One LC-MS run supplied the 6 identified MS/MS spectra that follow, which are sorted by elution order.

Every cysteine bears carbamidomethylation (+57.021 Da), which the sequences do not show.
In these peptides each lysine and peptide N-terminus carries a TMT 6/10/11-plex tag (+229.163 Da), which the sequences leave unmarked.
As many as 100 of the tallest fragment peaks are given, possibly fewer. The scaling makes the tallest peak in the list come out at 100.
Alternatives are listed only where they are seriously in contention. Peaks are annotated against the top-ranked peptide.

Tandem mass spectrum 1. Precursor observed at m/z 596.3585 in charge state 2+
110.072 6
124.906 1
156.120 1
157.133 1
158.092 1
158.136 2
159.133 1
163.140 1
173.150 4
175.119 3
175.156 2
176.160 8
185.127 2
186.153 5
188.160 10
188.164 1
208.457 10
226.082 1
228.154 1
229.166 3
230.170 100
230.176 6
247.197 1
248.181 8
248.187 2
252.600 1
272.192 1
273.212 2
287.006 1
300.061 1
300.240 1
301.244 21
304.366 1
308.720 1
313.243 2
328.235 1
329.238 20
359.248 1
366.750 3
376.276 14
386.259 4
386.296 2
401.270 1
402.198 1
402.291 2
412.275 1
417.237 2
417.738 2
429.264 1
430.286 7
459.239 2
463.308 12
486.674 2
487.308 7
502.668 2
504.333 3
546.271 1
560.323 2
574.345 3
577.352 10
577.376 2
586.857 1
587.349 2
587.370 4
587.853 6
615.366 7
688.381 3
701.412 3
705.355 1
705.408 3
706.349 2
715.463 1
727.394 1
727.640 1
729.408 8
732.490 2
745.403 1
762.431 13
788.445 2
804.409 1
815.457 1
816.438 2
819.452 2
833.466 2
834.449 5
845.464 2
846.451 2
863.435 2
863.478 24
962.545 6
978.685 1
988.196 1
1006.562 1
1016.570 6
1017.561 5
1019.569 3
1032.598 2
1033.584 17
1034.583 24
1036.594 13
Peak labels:
y1 376.276
y2 463.308
y3 577.352
y4 705.408
y5 762.431
y6 863.478
b1 329.238
b2 430.286
b3 487.308
b4 615.366
b5 729.408
b6 816.438
y1-NH3 359.248
y3-NH3 560.323
y4-NH3 688.381
y5-NH3 745.403
y6-H2O 845.464
y6-NH3 846.451
b2-H2O 412.275
a1 301.244
a2 402.291
a4 587.370
a5 701.412
a6 788.445
parent-H2O++ 587.349
cleaved tag 230.170
Peptide call: VTGQNSK
Reliability: 99%
Next best: none close
Precursor neutral mass: 1190.702 Da

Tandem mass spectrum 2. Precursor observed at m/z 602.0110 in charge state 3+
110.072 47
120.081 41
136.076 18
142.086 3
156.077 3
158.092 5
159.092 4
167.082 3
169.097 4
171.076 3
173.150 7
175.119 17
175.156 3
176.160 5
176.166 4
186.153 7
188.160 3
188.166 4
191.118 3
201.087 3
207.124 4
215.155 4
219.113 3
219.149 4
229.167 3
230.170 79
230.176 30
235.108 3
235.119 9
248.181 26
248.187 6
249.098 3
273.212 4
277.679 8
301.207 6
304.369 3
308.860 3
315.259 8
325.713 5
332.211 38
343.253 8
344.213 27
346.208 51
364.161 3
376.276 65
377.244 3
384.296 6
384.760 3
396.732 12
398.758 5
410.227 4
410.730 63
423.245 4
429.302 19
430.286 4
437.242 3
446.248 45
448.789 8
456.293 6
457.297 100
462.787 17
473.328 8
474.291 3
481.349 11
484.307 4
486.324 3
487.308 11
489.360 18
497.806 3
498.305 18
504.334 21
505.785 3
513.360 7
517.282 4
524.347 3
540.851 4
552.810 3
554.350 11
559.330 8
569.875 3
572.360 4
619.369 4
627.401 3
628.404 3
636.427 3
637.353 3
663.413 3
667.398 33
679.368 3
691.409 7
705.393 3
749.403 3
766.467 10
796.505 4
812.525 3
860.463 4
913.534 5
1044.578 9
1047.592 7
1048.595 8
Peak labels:
y1 376.276
y2 504.334
y3 667.398
y4 766.467
y5 913.534
b1 344.213
b2 457.297
b3 554.350
b4 691.409
b4++ 346.208
b5++ 410.730
b6++ 446.248
y2-H2O 486.324
y2-NH3 487.308
b6-H2O++ 437.242
a2 429.302
a4 663.413
AF-CO internal 191.118
EA internal 201.087
PH-CO internal 207.124
AF internal 219.113
PH internal 235.119
PHE internal 364.161
immonium H 110.072
immonium F 120.081
immonium Y 136.076
cleaved tag 230.170
Peptide call: NIPHEAFVYQK
Reliability: 99%
Next best: none close
Precursor neutral mass: 1803.011 Da

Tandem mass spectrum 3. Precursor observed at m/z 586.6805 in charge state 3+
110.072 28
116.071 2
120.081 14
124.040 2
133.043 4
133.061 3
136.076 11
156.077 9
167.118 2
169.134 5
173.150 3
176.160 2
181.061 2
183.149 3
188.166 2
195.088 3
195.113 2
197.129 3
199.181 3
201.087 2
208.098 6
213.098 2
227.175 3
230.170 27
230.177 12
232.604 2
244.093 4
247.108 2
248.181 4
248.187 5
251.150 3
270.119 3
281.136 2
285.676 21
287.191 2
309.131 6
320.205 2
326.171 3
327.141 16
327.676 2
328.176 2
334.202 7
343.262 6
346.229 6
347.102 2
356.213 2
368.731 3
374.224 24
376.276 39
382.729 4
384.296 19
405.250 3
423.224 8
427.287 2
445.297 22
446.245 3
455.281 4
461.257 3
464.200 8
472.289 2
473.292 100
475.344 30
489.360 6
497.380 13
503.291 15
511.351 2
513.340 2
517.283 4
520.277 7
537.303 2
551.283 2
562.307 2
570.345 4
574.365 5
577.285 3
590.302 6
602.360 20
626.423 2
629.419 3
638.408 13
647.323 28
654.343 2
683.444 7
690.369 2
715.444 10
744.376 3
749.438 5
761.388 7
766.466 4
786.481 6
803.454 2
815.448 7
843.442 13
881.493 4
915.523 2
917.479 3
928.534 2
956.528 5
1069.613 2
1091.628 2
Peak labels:
y1 376.276
y2 475.344
y3 638.408
y4 766.466
y5 881.493
y7 1091.628
b1 287.191
b2 374.224
b3 473.292
b4 570.345
y4-NH3 749.438
b2-H2O 356.213
b3-H2O 455.281
a2 346.229
a3 445.297
PLD internal 326.171
PPPL internal 405.250
PPLD internal 423.224
PPPLD internal 520.277
PPLDQ internal 551.283
immonium Y 136.076
cleaved tag 230.170
Peptide call: GSVPPPLDQYVK
Reliability: 99%
Next best: none close
Precursor neutral mass: 1757.020 Da

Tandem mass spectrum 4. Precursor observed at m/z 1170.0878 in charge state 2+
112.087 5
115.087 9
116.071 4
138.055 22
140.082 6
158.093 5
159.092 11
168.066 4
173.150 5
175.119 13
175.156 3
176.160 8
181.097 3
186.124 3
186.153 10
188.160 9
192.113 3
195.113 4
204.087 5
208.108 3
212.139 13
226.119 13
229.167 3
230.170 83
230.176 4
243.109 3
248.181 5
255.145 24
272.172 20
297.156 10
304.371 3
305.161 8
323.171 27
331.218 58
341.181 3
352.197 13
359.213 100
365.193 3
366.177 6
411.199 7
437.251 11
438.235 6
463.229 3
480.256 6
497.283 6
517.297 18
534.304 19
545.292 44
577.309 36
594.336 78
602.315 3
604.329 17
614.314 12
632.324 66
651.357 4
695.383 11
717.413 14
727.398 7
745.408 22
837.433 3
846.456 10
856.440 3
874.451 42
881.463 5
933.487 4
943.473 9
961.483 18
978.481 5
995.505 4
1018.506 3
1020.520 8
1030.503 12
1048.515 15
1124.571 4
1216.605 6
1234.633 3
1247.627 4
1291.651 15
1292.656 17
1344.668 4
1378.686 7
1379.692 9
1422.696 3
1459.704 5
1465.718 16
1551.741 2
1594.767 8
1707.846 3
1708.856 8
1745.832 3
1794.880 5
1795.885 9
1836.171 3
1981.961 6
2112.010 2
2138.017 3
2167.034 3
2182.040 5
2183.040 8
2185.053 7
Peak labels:
y1 175.119
y2 272.172
y4 497.283
y5 594.336
y6 695.383
y7 881.463
y8 995.505
y11 1291.651
y12 1378.686
y13 1465.718
y14 1594.767
y15 1707.846
y16 1794.880
b1 359.213
b2 545.292
b3 632.324
b4 745.408
b5 874.451
b6 961.483
b7 1048.515
b9 1216.605
b10 1344.668
b13 1745.832
y1-NH3 158.093
y2-NH3 255.145
y4-NH3 480.256
y5-NH3 577.309
y8-NH3 978.481
b3-H2O 614.314
b4-H2O 727.398
b5-H2O 856.440
b6-H2O 943.473
b7-H2O 1030.503
a1 331.218
a2 517.297
a3 604.329
a4 717.413
a5 846.456
a6 933.487
a7 1020.520
PP internal 195.113
PQ internal 226.119
QN internal 243.109
PAQ internal 297.156
PPQ internal 323.171
PAQN internal 411.199
immonium R-NH3 112.087
immonium W 159.092
cleaved tag 230.170
y11 13C 1292.656
y12 13C 1379.692
y16 13C 1795.885
Peptide call: EWSLESSPAQNWTPPQPR
Reliability: 99%
Next best: none close
Precursor neutral mass: 2338.161 Da

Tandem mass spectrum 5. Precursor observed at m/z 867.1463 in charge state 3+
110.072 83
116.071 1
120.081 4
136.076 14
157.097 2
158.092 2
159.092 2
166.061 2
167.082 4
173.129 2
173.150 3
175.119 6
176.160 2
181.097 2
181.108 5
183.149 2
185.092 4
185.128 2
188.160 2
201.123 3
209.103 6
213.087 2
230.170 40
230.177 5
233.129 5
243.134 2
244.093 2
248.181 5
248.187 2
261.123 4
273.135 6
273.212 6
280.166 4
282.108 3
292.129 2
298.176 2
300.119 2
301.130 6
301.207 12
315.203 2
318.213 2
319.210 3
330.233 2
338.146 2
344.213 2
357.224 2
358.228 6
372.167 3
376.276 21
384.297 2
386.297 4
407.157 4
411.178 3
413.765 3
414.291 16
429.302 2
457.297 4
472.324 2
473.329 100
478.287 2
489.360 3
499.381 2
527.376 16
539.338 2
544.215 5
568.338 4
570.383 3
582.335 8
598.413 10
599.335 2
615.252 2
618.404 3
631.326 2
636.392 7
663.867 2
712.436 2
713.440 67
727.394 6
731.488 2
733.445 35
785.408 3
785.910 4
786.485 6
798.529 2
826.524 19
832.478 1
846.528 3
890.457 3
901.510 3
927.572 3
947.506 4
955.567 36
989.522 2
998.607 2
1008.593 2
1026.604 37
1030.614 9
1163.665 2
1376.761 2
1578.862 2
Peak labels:
y1 376.276
y2 473.329
y3 636.392
y4 733.445
y5 846.528
y7 1030.614
b1 301.207
b2 414.291
b3 527.376
b4 598.413
b5 713.440
b6 826.524
b7 955.567
b8 1026.604
b9 1163.665
b9++ 582.335
b10++ 663.867
b12++ 785.408
b8-H2O 1008.593
a1 273.212
a2 386.297
a3 499.381
a6 798.529
a7 927.572
a8 998.607
PS-CO internal 157.097
PS-H2O internal 167.082
SL-CO internal 173.129
AH-CO internal 181.108
PS internal 185.092
LA internal 185.128
SL internal 201.123
AH internal 209.103
DP internal 213.087
PY-CO internal 233.129
IE internal 243.134
QD internal 244.093
PY internal 261.123
HY-CO internal 273.135
PSL-H2O internal 280.166
DPS-H2O internal 282.108
YQ internal 292.129
PSL internal 298.176
DPS internal 300.119
HY internal 301.130
EAH internal 338.146
AHY internal 372.167
YQD internal 407.157
HYQD internal 544.215
immonium H 110.072
immonium Y 136.076
cleaved tag 230.170
b12++ 13C 785.910
Peptide call: ALLADIEAHYQDPSLPYPK
Reliability: 99%
Next best: none close
Precursor neutral mass: 2598.417 Da

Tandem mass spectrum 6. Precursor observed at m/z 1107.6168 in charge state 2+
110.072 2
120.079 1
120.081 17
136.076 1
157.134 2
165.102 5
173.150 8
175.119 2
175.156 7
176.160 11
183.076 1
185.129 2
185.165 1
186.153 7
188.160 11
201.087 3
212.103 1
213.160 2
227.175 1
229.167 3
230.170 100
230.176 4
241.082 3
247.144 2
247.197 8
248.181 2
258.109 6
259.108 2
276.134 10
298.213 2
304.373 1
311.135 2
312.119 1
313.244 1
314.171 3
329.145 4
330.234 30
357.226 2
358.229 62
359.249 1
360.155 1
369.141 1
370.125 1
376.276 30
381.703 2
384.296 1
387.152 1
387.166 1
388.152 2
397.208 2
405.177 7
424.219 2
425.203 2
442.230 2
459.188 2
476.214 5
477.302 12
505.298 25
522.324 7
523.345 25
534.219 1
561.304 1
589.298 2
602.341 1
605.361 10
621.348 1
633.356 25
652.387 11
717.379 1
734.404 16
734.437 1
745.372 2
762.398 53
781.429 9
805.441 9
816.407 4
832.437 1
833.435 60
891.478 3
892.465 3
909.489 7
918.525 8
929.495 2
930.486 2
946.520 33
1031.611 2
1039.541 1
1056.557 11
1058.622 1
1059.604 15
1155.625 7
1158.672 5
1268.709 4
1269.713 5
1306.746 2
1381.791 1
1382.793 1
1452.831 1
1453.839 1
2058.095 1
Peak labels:
y1 376.276
y2 523.345
y3 652.387
y4 781.429
y5 909.489
y6 1056.557
y7 1155.625
y8 1268.709
y9 1381.791
y10 1452.831
b1 358.229
b2 505.298
b3 633.356
b4 762.398
b5 833.435
b6 946.520
b7 1059.604
b8 1158.672
y1-NH3 359.249
y5-H2O 891.478
y5-NH3 892.465
b4-NH3 745.372
b5-NH3 816.407
b6-NH3 929.495
a1 330.234
a2 477.302
a3 605.361
a4 734.404
a5 805.441
a6 918.525
a7 1031.611
AI-CO internal 157.134
EA-H2O internal 183.076
AI internal 185.129
IV-CO internal 185.165
EA internal 201.087
IV internal 213.160
II internal 227.175
VF internal 247.144
QE internal 258.109
FQ internal 276.134
AII internal 298.213
QEA-H2O internal 311.135
EAI internal 314.171
QEA internal 329.145
QEE-H2O internal 369.141
QEE internal 387.152
FQE-H2O internal 387.166
FQE internal 405.177
QEAI internal 442.230
FQEA internal 476.214
FQEE internal 534.219
immonium F 120.081
cleaved tag 230.170
y8 13C 1269.713
y9 13C 1382.793
y10 13C 1453.839
Peptide call: QFQEAIIVFQEEFK
Reliability: 99%
Next best: none close
Precursor neutral mass: 2213.219 Da

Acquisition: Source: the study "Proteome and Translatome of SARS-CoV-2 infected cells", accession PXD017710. Source species: Homo sapiens. The sample: run type: fraction series; material: cells; fraction: 5. Enzymatic digestion was performed using trypsin. Acquisition: HCD on Q Exactive HF.